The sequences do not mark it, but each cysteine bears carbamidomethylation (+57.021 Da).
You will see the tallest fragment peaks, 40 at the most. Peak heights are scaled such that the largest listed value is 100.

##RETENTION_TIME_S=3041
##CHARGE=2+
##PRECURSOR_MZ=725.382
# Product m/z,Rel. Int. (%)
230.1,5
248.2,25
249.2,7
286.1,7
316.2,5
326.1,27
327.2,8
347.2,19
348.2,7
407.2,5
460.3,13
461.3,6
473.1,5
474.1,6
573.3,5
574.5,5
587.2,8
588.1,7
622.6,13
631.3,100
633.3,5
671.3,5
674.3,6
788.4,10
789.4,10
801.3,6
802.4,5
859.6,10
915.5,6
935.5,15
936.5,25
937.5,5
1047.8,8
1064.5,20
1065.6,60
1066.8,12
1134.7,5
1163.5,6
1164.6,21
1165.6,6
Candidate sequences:
1. LAMFQHVTDFLK - good
Bond coverage: 4 of 11; Protein match: Replicative helicase loader DnaI (dnaI, P06567); Taxon: Bacillus subtilis; Precursor neutral mass: 1448.749 Da
Peak labels: 859.6 -> y7; 1134.7 -> y9; 407.2 -> y3; 633.3 -> y10++; 573.3 -> b5-H2O; 316.2 -> b3

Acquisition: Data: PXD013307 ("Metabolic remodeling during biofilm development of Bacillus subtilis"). Species sampled: Bacillus subtilis subsp. subtilis NCIB 3610 = ATCC 6051 = DSM 10. Sample details: strain: NCIB 3610; material: pellicle biofilm cells; time: 28 h. The peptides result from digestion with trypsin. MS/MS fragmentation: HCD. Fragment masses are of low resolution, good to about 0.5 m/z.